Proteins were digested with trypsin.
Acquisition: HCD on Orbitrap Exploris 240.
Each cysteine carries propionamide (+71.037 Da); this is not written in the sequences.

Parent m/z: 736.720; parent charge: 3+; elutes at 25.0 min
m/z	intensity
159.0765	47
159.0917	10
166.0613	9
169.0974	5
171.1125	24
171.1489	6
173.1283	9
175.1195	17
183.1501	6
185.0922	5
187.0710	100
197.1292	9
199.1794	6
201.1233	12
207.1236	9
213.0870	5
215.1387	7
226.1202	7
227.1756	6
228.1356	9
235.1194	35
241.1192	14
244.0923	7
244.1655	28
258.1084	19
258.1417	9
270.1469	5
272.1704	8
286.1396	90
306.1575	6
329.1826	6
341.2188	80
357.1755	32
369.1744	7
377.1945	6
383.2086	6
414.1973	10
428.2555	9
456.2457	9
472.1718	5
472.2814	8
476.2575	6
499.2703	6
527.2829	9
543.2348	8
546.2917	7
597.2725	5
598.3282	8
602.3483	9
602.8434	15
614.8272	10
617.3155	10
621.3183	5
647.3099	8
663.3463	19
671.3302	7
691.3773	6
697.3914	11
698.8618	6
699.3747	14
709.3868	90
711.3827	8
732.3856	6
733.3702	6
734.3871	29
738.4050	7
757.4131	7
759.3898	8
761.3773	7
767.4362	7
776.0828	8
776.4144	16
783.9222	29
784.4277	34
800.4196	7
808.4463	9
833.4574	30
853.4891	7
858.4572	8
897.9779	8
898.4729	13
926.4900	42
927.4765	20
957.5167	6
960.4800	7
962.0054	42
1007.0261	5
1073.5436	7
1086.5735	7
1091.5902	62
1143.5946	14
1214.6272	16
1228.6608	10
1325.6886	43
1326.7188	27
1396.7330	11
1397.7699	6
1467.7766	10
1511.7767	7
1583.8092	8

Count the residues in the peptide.
Its length is 22 residues.

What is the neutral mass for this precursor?
The value is 2207.138 Da, the product of (m/z − 1.00728) and 3.

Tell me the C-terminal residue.
Lysine, written K.

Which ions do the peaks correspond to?
y2 +PK = 244.1655 | y3 +P = 341.2188 | y3²⁺ = 171.1125 | y4 +S = 428.2555 | y5²⁺ +S = 258.1417 | y7 +PP = 709.3868 | y8 +V = 808.4463 | y10 +PW = 1091.5902 | y10²⁺ = 546.2917 | y11 +H = 1228.6608 | y11²⁺ = 614.8272 | y12 +P = 1325.6886 | y12²⁺ = 663.3463 | y13 +A = 1396.7330 | y13²⁺ = 698.8618 | y14 +A = 1467.7766 | y14²⁺ = 734.3871 | y15²⁺ +V = 783.9222 | y16²⁺ +V = 833.4574 | y17²⁺ +E = 897.9779 | y18²⁺ +G = 926.4900 | y19²⁺ +A = 962.0054 | b2 +DA = 187.0710 | b3 +V = 286.1396 | b4 +A = 357.1755 | b5 +G = 414.1973 | b6 +E = 543.2348 | b13 = 1214.6272 | y7-H2O = 691.3773 | a2 = 159.0765 | a4 = 329.1826 | AP internal = 169.0974 | PS internal = 185.0922 | VP internal = 197.1292 | PH-CO internal = 207.1236 | VAG internal = 228.1356 | PH internal = 235.1194 | AGE internal = 258.1084 | APH internal = 306.1575 | PPSS internal = 369.1744 | AAPH internal = 377.1945 | PWV internal = 383.2086 | PHPWV internal = 617.3155 | imm(W) = 159.0917 | y15²⁺ iso1 = 784.4277 | y17²⁺ iso1 = 898.4729

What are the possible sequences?
DAVAGEVVAAPHPWVPPSSPPK, probability 0.99

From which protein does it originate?
Junctional sarcoplasmic reticulum protein 1 (Jsrp1, Q3MI48), residues 150 to 171.

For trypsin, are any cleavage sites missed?
There are none.

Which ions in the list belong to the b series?
b2, b3, b4, b5, b6 and b13.